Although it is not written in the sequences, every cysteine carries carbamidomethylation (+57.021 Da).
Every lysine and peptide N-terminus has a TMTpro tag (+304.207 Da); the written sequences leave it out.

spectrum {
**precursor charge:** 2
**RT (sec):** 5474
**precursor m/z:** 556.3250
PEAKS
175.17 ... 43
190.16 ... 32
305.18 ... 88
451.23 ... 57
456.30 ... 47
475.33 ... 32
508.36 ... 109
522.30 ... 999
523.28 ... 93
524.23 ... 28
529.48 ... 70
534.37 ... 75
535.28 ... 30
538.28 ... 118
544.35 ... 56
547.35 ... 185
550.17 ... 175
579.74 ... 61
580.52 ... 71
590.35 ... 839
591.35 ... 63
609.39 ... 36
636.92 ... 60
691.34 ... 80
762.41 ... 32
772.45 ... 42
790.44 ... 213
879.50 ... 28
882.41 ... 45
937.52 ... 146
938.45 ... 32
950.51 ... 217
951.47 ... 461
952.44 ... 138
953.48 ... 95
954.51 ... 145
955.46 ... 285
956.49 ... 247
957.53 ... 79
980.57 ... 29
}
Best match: ELSGVFR 90%
PTMs: only the fixed ones
Elemental formula: C44[13C]7H83N11[15N]2O14
Theoretical neutral mass: 1110.6358 Da
Precursor mass error: -0.3 ppm
Source protein: Insulin receptor substrate 4 (IRS4, O14654)
Identified fragments: 175.17 -> y1; 305.18 -> y2-NH3; 529.48 -> b2-H2O; 691.34 -> b4; 762.41 -> a5; 772.45 -> b5-H2O; 790.44 -> b5; 937.52 -> b6; 938.45 -> b6 M+1

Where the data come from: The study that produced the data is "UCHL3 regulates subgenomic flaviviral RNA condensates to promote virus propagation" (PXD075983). The biological source of the sample is Homo sapiens. Sample details: strain: HEK293; material: streptavidin pulldown of cell lysate; extract: biotinylated proteins (BASU proximity labelling, streptavidin enrichment); mixed conditions: ZIKV sfRNA-BoxB or control RNA motif, Zika virus or mock infection. Proteolytic enzyme: trypsin. The fragmentation method was CID, and the measurements were made on Q Exactive HF. Fragments were measured at unit resolution, so match them within 0.5 m/z.